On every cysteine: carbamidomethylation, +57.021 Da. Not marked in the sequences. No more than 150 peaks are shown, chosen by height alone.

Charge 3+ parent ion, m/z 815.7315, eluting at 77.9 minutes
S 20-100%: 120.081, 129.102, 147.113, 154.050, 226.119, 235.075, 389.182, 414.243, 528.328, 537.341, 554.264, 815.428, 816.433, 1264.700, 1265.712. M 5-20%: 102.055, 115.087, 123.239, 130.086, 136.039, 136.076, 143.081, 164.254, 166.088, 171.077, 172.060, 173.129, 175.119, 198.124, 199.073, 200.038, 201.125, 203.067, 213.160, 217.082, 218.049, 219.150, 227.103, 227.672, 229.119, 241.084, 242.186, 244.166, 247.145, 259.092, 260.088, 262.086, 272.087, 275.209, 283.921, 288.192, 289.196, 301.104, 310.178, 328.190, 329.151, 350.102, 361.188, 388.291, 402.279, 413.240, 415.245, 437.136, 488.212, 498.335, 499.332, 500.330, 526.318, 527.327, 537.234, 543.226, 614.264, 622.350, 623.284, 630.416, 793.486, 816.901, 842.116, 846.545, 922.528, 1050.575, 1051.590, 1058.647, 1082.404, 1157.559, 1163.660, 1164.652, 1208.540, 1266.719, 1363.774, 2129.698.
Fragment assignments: 147.113 y1 +K; 275.209 y2 +K; 388.291 y3 +L; 630.416 y5 +LE; 793.486 y6 +Y; 922.528 y7 +E; 1050.575 y8 +Q; 1163.660 y9 +L; 1264.700 y10 +T; 1363.774 y11 +V; 235.075 b2 +SM(+15.99); 350.102 b3 +D; 437.136 b4 +S; 1082.404 b11; 129.102 y1-H2O; 130.086 y1-NH3; 499.332 y4-H2O; 171.077 b2-CH4SO; 260.088 internal-SDG; 102.055 imm E; 136.076 imm Y; 1265.712 y10 M+1; 1266.719 y10 M+2
Best hit: SM(+15.99)DSSDLSDGAVTLQEYLELKK
Reliability: confident
Mods: oxidation on M2 | Formula: C103H169N25O41S | Mass error: +4.0 ppm | Cleavages seen: 13 of 21 | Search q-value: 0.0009 | Protein match: ARF GTPase-activating protein GIT1 (GIT1, Q9Y2X7) | Position in protein: 410-431 | Organism: Homo sapiens | Precursor neutral mass: 2444.173 Da | Order taken from the database: S1-M2, S5-A11, L18-E19

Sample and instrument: Origin (species): Homo sapiens. Recorded for this sample: strain: VCaP; material: prostate cancer cell line. enzyme=trypsin. Note that the data were acquired on Q Exactive Plus with HCD fragmentation.